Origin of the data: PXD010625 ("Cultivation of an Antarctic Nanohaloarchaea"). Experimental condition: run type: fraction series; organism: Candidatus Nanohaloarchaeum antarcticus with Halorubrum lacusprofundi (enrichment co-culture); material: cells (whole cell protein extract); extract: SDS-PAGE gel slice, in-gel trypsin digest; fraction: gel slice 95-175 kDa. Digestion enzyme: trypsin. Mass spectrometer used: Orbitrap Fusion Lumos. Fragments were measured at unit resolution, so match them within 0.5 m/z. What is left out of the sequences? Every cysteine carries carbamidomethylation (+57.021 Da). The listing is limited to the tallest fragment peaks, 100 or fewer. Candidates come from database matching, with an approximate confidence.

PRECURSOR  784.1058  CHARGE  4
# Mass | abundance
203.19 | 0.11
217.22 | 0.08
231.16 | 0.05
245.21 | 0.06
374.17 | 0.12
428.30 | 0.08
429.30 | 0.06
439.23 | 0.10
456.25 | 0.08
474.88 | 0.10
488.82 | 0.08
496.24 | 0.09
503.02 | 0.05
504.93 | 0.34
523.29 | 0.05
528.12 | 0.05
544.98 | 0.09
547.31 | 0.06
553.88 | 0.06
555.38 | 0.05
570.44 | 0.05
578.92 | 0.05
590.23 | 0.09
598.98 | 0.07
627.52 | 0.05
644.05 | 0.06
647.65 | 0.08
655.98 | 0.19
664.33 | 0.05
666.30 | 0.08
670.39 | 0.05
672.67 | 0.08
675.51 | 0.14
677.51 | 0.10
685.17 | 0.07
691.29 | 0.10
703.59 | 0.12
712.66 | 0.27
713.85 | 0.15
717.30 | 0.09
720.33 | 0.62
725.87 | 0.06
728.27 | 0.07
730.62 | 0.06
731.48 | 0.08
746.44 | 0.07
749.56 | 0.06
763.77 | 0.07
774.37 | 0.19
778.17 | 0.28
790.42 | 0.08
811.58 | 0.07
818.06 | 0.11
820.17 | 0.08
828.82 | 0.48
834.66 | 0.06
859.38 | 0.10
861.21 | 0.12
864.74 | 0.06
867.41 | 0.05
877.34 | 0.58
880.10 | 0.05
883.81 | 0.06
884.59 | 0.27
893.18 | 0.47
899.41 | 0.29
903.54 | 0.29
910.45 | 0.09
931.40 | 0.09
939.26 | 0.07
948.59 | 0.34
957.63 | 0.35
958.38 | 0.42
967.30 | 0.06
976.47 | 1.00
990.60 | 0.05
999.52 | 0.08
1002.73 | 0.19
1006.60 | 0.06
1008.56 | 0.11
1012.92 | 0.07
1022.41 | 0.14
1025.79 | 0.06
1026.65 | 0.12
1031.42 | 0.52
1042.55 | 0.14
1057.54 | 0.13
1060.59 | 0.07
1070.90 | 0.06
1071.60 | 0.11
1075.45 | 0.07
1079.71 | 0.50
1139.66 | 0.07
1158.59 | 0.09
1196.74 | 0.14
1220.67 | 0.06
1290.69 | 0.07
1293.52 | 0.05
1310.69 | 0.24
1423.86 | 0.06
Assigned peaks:
y5	675.51
y7 +LD	903.54
y8 +V	1002.73
y9 +H	1139.66
y9^2	570.44
y10 +G	1196.74
y10^2	598.98
y11 +N	1310.69
y11^2	655.98
y12 +I	1423.86
y12^2	712.66
y13^2 +M	778.17
y14^2 +T	828.82
y15^2 +E	893.18
y16^2 +E	957.63
y17^2 +F	1031.42
y18^2 +P	1079.71
y18^3	720.33
b4	590.23
b5 +T	691.29
b7 +GE	877.34
b7^2	439.23
b8 +V	976.47
b8^2	488.82
b10 +PF	1220.67
b7-H2O	859.38
b8-H2O	958.38
b18-H2O^2	1057.54
y16-H2O^2 or a8	948.59
Best hit: CYEHTGEVPFEETMINGHVLDENREK
Est. probability: 99%
Other candidates: none
Molecular formula: C133H201N37O47S2; Calculated monoisotopic mass: 3132.3917 Da; Precursor error: +0.8 ppm; Share of listed intensity explained: 56%; Bond coverage: 16 of 25; Observed mass: 3132.394 Da; Stretches of unproven order: C1-H4, G6-E7, L20-D21, E22-K26